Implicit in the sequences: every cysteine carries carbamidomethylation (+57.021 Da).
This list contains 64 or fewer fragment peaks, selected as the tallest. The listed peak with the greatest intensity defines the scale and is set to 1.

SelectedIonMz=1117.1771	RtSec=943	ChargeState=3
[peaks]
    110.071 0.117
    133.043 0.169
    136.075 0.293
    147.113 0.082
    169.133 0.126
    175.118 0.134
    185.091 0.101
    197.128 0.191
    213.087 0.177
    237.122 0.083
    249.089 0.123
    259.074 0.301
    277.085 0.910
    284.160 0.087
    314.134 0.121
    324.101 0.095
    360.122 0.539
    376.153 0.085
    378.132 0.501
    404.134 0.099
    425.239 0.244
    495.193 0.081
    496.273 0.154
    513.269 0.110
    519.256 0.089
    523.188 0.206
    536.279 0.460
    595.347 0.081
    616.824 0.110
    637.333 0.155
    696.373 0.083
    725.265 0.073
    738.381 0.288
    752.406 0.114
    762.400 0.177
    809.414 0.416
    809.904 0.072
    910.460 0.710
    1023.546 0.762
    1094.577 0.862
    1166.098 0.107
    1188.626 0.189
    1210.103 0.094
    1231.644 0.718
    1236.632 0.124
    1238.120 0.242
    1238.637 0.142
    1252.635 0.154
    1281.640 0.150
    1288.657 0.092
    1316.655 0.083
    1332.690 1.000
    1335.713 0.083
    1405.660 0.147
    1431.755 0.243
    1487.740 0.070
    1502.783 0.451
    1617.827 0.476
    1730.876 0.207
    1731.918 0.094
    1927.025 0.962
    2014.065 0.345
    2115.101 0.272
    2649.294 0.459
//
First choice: M[+15.9949]ETYCSSGSTDTSPVIDAVTHALTATTPYTR, probability 0.99
Modifications: oxidation on M1
Molecular formula: C140H221N37O54S2
Monoisotopic mass: 3348.5126 Da
Matched intensity: 84%
Cleavages seen: 22 of 30
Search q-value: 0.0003
Observed mass: 3348.509 Da
Order not shown by the fragments: M1-E2, Y4-C5, G8-S9, T10-D11, P14-I16, P28-T30
Peaks accounted for: 175.118: y1 | 536.279: y4 | 637.333: y5 | 738.381: y6 | 809.414: y7 | 910.460: y8 | 1023.546: y9 | 1094.577: y10 | 1231.644: y11 | 1332.690: y12 | 1431.755: y13 | 1502.783: y14 | 1617.827: y15 | 1927.025: y18 | 2014.065: y19 | 2115.101: y20 | 1166.098: y22^2+ | 1238.120: y24^2+ | 1281.640: y25^2+ | 2649.294: y26 | 277.085: b2 | 378.132: b3 | 519.256: y4-NH3 | 213.087: b2-CH4SO | 259.074: b2-H2O | 314.134: b3-CH4SO | 360.122: b3-H2O | 523.188: b4-H2O | 249.089: a2 | 169.133: internal-PV-CO | 185.091: internal-SP | 197.128: internal-PV | 284.160: internal-SPV | 324.101: internal-YC | 425.239: internal-PVID | 496.273: internal-PVIDA | 595.347: internal-PVIDAV | 110.071: imm H | 133.043: imm C(cam) | 136.075: imm Y

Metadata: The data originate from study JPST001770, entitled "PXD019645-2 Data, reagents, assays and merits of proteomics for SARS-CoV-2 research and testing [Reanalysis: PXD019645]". The digest was prepared with trypsin. Spectrometer: Orbitrap Fusion Lumos.